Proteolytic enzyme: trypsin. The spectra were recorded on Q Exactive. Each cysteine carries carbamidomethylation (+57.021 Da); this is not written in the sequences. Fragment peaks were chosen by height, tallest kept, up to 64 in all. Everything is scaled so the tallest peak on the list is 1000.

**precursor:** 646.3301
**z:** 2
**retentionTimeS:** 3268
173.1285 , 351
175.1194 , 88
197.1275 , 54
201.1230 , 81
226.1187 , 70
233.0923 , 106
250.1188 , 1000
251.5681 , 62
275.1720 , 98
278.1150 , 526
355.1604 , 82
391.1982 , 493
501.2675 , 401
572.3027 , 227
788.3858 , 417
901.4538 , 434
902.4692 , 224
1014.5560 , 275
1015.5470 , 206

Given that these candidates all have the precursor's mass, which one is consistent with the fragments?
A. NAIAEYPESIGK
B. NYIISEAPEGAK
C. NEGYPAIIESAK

(B)

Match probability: 0.99
Labelled peaks: 275.1720 y3 +GAK | 501.2675 y5 +PE | 572.3027 y6 +A | 788.3858 y8 +SE | 901.4538 y9 +I | 1014.5560 y10 +I | 278.1150 b2 +NY | 391.1982 b3 +I | 201.1230 y2-NH3 | 250.1188 a2 | 355.1604 int APEG